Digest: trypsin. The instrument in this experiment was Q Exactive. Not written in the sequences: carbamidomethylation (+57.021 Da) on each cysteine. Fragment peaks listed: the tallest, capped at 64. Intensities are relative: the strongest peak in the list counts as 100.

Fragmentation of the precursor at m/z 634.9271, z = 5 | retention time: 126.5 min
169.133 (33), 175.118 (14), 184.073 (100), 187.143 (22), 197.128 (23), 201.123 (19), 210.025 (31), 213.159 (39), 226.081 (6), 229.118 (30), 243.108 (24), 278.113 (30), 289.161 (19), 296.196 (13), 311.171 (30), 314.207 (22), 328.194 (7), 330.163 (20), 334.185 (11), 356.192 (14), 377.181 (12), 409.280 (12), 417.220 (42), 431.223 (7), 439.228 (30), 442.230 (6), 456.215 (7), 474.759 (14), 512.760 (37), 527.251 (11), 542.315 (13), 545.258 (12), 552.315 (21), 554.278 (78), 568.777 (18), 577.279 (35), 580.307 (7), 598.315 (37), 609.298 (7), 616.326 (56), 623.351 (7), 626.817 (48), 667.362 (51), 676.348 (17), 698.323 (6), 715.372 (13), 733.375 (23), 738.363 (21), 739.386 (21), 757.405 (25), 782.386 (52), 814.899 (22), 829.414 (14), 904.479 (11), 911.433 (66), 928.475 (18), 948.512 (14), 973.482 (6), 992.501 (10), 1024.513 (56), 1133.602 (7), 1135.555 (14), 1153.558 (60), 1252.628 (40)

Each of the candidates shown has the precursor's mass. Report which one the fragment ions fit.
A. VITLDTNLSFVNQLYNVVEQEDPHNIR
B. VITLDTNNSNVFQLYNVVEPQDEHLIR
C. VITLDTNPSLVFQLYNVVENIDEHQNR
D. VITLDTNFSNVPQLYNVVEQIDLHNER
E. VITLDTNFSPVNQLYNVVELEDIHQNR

Choice E (VITLDTNFSPVNQLYNVVELEDIHQNR).

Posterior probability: 99%
Identified fragments: int PV-CO (169.133), y1 (175.118), int PV (197.128), int LD-CO (201.123), b2 (213.159), int LD (229.118), int NQ (243.108), int YN (278.113), y2 (289.161), b3-H2O (296.196), int PVN (311.171), b3 (314.207), int TLD (330.163), y5 2+ (334.185), int NQL (356.192), int YNV (377.181), b4-H2O (409.280), y3 (417.220), int PVNQ (439.228), int NVVE (442.230), y7 2+ (456.215), y8 2+ (512.760), b5 (542.315), int PVNQL (552.315), y4 (554.278), y9-NH3 2+ (568.777), y9 2+ (577.279), y10 2+ (626.817), y5 (667.362), y11 2+ (676.348), int PVNQLY (715.372), y12 2+ (733.375), b7 (757.405), y6 (782.386), y13 2+ (814.899), b8 (904.479), y7 (911.433), y16 2+ (992.501), y8 (1024.513), y9-H2O (1135.555), y9 (1153.558), y10 (1252.628)